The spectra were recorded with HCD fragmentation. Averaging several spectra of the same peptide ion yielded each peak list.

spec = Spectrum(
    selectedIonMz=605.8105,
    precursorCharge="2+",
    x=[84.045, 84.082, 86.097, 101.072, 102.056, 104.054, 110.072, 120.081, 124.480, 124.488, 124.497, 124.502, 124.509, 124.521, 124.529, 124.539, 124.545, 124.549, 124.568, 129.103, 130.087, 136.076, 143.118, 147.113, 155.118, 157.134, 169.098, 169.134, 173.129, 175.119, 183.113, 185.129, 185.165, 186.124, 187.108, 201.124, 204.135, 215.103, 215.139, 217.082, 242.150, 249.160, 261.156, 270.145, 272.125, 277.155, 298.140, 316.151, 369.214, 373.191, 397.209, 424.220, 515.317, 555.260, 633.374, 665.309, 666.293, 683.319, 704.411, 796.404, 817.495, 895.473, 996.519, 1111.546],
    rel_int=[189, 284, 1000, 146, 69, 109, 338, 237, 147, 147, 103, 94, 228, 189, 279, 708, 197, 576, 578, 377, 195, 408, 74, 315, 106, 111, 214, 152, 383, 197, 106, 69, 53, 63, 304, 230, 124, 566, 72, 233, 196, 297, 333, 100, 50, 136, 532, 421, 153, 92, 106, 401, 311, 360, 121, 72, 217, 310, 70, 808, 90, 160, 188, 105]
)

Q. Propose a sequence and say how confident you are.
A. VDTVLQMYGGK, probability 99%

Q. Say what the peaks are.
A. L/I immonium = 86.097; y7 = 796.404; b2 = 215.103; b3-18 = 298.140; b3 = 316.151; Y immonium = 136.076; y4 = 424.220; TV-28 internal = 173.129; y1-18 = 129.103; y5 = 555.260; y3 = 261.156; y1 = 147.113; y6 = 683.319; a2 = 187.108; K-17 immonium = 84.082; DT internal = 217.082; TV internal = 201.124; y6-17 = 666.293; LQ internal = 242.150; y1-17 = 130.087; Q-17 immonium = 84.045; y9 = 996.519; y8 = 895.473; Q immonium = 101.072; y2 = 204.135; M immonium = 104.054; b4-18 = 397.209; TV-18 internal = 183.113; y10 = 1111.546; LQM internal = 373.191; y2-18 = 186.124